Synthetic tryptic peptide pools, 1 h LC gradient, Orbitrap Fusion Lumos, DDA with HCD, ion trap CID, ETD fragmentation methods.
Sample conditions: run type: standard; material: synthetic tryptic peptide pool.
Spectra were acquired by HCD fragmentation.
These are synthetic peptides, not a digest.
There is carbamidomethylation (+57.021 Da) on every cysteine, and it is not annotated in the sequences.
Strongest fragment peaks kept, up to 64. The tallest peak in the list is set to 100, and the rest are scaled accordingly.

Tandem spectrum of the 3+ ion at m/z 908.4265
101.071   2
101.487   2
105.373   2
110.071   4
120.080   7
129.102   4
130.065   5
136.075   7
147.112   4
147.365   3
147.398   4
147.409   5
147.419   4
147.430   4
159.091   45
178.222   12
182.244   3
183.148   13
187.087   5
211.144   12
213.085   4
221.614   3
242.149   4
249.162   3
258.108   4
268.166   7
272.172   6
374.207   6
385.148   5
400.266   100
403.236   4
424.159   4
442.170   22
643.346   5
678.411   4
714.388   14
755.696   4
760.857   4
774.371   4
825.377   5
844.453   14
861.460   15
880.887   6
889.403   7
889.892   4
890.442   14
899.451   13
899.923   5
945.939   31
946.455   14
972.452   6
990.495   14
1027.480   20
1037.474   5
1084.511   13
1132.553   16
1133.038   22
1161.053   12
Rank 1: ESWGPLYIQESGEEQEFAQDPRK - almost certain
Mods: none
Elemental formula: C120H175N31O42
Calculated monoisotopic mass: 2722.2511 Da
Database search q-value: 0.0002
Precursor neutral mass: 2722.258 Da
Cleavage: one end was not made by the enzyme
Explained peaks: immonium Q (101.071); immonium F (120.080); y1-H2O+ (129.102); immonium Y (136.075); y1+ (147.112); immonium W (159.091); int. PL-CO (183.148); int. PL (211.144); int. DP (213.085); int. IQ (242.149); int. QE (258.108); int. GPL (268.166); int. PLY (374.207); b3-H2O+ (385.148); y3+ (400.266); b4-H2O+ (442.170); y5+ (643.346); y6+ (714.388); y13++ (760.857); y20+++ (774.371); y14++ (825.377); y7+ (861.460); y15-NH3++ (880.887); y15++ (889.403); y15++ 13C (889.892); y16++ (945.939); b8+ (946.455); y8+ (990.495); y17++ (1027.480); y19++ (1132.553); y19++ 13C (1133.038); y20++ (1161.053)